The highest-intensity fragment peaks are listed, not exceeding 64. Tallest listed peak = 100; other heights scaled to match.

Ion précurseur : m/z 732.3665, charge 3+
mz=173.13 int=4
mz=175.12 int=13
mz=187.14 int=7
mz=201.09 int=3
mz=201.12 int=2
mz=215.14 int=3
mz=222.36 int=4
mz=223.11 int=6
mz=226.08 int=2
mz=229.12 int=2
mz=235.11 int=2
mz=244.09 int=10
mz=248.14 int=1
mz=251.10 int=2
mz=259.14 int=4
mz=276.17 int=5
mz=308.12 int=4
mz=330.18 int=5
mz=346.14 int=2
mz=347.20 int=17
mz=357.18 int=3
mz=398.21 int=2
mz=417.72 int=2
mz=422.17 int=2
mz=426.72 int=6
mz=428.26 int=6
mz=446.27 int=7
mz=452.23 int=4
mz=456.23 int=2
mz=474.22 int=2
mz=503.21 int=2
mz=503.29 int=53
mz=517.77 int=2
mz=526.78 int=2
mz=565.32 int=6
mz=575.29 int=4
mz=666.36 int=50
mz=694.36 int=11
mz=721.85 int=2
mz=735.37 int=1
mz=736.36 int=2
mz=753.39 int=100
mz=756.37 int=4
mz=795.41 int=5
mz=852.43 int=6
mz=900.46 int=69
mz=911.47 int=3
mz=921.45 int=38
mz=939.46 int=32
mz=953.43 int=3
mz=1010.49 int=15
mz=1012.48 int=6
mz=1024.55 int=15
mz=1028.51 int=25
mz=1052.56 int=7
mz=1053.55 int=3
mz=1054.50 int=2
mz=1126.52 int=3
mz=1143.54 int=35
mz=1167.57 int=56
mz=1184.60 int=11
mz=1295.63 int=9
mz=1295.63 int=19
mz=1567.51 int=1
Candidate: LTGRHETGSIDQFSYGVATR
Probability correct: 0.99
Modifications: none
Formula: C94H147N29O32
Error: +0.4 ppm
Bond coverage: 17 of 19
Peak annotations:
ion	m/z
y1	175.12
y2	276.17
y3	347.20
y4	446.27
y5	503.29
y6	666.36
y7	753.39
y8	900.46
y9	1028.51
y10	1143.54
b2	215.14
b4	428.26
b5	565.32
b6	694.36
b7	795.41
b7 2+	398.21
b8	852.43
b8 2+	426.72
b9	939.46
b10 2+	526.78
b11	1167.57
b12	1295.63
b13 2+	721.85
y2-NH3	259.14
y3-NH3	330.18
y7-H2O	735.37
y7-NH3	736.36
y10-NH3	1126.52
b8-H2O 2+	417.72
b9-H2O	921.45
b10-H2O 2+	517.77
b11-H2O 2+	575.29
b14-H2O 2+	756.37
a2	187.14
a9	911.47
int(SI-CO)	173.13
int(SI)	201.12
int(SY-CO)	223.11
int(ID)	229.12
int(FS)	235.11
int(DQ)	244.09
int(SY)	251.10
int(SYG)	308.12
int(IDQ)	357.18

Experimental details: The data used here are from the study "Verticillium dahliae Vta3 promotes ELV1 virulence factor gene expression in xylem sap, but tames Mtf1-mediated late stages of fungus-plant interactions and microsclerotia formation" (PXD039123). The sample analysed here came from Verticillium dahliae JR2. Sample conditions: strain: JR2; material: mycelium; medium: potato dextrose medium; time: 5 days growth; extract: GFP-Trap pull-down eluate. Protease used: trypsin. Recorded on Q Exactive HF. Note that fragments of known charge are reported as if singly charged.